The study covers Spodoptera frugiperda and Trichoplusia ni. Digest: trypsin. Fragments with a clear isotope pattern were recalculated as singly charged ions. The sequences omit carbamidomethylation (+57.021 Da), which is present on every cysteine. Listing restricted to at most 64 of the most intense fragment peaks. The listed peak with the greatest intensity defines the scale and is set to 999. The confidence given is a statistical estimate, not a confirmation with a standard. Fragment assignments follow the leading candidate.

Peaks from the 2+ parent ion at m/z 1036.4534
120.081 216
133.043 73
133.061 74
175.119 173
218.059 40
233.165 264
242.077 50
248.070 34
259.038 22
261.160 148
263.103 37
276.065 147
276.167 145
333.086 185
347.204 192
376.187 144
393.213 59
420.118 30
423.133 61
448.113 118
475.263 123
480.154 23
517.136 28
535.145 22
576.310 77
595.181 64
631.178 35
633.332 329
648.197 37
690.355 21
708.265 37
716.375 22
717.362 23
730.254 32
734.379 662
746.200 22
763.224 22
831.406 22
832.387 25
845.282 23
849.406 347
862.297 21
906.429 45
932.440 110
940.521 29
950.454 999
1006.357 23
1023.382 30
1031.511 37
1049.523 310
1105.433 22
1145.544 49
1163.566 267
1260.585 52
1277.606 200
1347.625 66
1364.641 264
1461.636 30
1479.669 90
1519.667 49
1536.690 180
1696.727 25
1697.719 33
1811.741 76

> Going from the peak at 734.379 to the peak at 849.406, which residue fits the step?
Measured gap 115.027 versus residue mass 115.027: a match to aspartate (D).

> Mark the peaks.
175.119 y1 +R | 276.167 y2 +T | 347.204 y3 +A | 475.263 y4 +Q | 576.310 y5 +T | 633.332 y6 +G | 734.379 y7 +T | 849.406 y8 +D | 950.454 y9 +T | 1049.523 y10 +V | 1163.566 y11 +N | 1277.606 y12 +N | 1364.641 y13 +S | 1479.669 y14 +D | 1536.690 y15 +G | 1696.727 y16 +C | 1811.741 y17 +D | 261.160 b2 +IF | 376.187 b3 +D | 708.265 b6 +CGD | 1023.382 b9 +SNN | 716.375 y7-H2O | 832.387 y8-NH3 | 932.440 y9-H2O | 1031.511 y10-H2O | 1260.585 y12-NH3 | 1347.625 y13-NH3 | 1519.667 y15-NH3 | 1006.357 b9-NH3 | 1105.433 b10-NH3 | 233.165 a2 | 218.059 internal CG | 248.070 internal DC-CO | 263.103 internal FD | 276.065 internal DC | 333.086 internal DCG | 420.118 internal CGDS | 423.133 internal FDC | 448.113 internal DCGD | 480.154 internal FDCG | 120.081 imm(F) | 133.043 imm(C(cam)) | 1697.719 y16 13C

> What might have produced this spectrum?
IFDCGDSNNVTDTGTQATR (confidence 0.99)

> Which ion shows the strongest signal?
The identity of the m/z 950.454 peak is y9: the last 9 residues (TDTGTQATR), charge 1+.